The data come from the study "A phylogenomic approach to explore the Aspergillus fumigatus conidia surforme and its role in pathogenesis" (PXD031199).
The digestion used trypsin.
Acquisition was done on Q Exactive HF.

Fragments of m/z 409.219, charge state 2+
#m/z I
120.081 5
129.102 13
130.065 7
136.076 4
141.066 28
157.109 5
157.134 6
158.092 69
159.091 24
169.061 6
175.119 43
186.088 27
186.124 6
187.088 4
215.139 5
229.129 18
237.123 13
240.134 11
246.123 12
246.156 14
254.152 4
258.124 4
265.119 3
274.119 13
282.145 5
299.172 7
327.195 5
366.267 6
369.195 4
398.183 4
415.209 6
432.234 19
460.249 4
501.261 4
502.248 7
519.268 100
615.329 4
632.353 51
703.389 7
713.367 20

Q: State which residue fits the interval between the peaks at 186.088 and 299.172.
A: The two peaks differ by 113.084; this matches leucine or isoleucine (L/I), residue mass 113.084.

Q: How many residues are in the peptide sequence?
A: 7 residues.

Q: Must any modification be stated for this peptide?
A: None to report.

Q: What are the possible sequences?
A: NAISWAR
Match probability: 0.99

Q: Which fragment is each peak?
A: y4 519.268, a2 158.092, y5 632.353, y1 175.119, b2 186.088, immonium W 159.091, y3 432.234, y2-17 229.129, y2 246.156, internal SW 274.119, internal SW-28 246.123, y6 703.389, b3 299.172, b2-17 169.061, y3-17 415.209, y1-18 157.109, b3-17 282.145, y5-17 615.329, y4-18 501.261, internal WA 258.124